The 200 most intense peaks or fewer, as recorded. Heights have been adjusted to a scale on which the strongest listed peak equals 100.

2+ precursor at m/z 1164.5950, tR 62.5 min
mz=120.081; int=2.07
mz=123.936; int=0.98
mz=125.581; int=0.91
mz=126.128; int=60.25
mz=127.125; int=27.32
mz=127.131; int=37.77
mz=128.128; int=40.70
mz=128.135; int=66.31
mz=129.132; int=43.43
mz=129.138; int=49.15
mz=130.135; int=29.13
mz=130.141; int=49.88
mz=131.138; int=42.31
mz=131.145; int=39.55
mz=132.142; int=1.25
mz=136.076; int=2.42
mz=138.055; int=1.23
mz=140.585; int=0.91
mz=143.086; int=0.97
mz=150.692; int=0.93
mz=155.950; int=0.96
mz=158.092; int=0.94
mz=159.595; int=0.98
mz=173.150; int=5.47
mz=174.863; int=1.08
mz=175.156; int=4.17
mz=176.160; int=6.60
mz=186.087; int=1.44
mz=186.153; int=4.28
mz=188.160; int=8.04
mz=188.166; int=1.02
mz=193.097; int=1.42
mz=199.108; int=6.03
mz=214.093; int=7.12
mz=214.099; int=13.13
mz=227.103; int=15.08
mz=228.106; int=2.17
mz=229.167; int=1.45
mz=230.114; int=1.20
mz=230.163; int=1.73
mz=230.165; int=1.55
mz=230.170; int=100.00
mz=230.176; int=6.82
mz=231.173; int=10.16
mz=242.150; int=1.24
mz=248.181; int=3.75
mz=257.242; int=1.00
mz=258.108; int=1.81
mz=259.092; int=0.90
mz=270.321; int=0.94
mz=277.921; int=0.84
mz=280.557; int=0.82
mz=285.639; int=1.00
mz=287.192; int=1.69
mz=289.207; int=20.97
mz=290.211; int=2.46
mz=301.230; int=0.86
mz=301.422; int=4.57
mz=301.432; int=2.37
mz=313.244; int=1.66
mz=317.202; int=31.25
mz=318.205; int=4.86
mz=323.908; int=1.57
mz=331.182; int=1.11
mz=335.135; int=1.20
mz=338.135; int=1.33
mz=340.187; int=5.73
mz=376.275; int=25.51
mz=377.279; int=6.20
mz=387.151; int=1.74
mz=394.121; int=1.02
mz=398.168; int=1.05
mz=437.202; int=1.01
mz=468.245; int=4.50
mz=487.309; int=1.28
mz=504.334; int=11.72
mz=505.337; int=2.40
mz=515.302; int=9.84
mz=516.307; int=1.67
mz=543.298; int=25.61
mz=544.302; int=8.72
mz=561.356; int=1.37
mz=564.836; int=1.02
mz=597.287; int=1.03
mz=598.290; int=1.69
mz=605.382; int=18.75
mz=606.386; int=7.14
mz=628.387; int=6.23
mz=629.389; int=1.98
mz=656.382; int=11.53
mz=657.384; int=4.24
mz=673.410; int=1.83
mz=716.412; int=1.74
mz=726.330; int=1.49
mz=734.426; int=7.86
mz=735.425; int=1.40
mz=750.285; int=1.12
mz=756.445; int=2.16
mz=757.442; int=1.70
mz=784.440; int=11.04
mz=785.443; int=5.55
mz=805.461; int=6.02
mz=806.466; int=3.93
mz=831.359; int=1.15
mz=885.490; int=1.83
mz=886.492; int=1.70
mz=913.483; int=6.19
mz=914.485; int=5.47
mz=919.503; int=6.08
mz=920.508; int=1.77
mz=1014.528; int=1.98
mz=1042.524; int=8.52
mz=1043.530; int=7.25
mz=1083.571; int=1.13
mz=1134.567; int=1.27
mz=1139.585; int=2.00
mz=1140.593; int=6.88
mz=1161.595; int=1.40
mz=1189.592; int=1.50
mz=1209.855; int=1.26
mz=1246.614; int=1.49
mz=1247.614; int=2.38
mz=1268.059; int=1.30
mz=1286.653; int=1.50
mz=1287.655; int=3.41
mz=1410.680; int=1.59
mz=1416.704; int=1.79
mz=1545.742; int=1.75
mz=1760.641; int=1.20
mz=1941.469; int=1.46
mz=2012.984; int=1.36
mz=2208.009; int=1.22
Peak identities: 230.170 whole tag, 128.135 reporter ion, 126.128 reporter ion, 130.141 reporter ion, 129.138 reporter ion, 129.132 reporter ion, 131.138 reporter ion, 128.128 reporter ion, 131.145 reporter ion, 127.131 reporter ion, 317.202 b1, 130.135 reporter ion, 127.125 reporter ion, 543.298 b3, 376.275 y1, 289.207 a1, 605.382 y3, 227.103 PE internal, 504.334 y2, 656.382 b4, 784.440 b5, 231.173 whole tag iso1, 515.302 a3, 544.302 b3 iso1, 1042.524 b7, 734.426 y4, 1043.530 b7 iso1, 606.386 y3 iso1, 628.387 a4, 377.279 y1 iso1, 913.483 b6, 919.503 y6, 199.108 PE-28 internal, 805.461 y5, 340.187 PEL internal, 785.443 b5 iso1, 914.485 b6 iso1, 318.205 b1 iso1, 468.245 PELQ internal, 657.384 b4 iso1, 806.466 y5 iso1, 290.211 a1 iso1, 136.076 Y immonium, 505.337 y2 iso1, 228.106 PE internal iso1, 756.445 a5, 120.081 F immonium, 1139.585 y8, 1014.528 a7, 629.389 a4 iso1, 885.490 a6, 258.108 QE internal, 920.508 y6 iso1, 387.151 QEE internal, 716.412 y4-18, 886.492 a6 iso1, 757.442 a5 iso1, 516.307 a3 iso1, 1286.653 y9, 1189.592 b8, 726.330 PELQEE internal, 1246.614 b9, 186.087 NA internal, 735.425 y4 iso1, 1161.595 a8, 487.309 y2-17, 132.142 reporter ion iso1, 242.150 LQ internal, 335.135 GYN internal, 230.114 TQ internal, 597.287 PELQE internal, 158.092 NA-28 internal, 259.092 EE internal
Candidate: (+229.16)-SPELQEEFGYNAETQK(+229.16)
Match confidence: 0.99
Matched intensity: 87%
Bond coverage: 14 of 15
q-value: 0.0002
Protein match: Arfaptin-2 (Arfip2, Q8K221)
Organism: Mus musculus
Neutral mass: 2327.175 Da

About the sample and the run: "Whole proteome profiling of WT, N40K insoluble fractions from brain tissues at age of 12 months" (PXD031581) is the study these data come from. Sampled organism(s): Mus musculus. Sample details: run type: fraction series; material: hippocampus; time: 12 months of age; extract: RIPA-insoluble fraction (8 M urea, 2% SDS); tmt mix: wild type and N40K transgenic; fraction: 28. Enzyme: trypsin. Mass spectrometer: Q Exactive HF. Fragmentation method: HCD.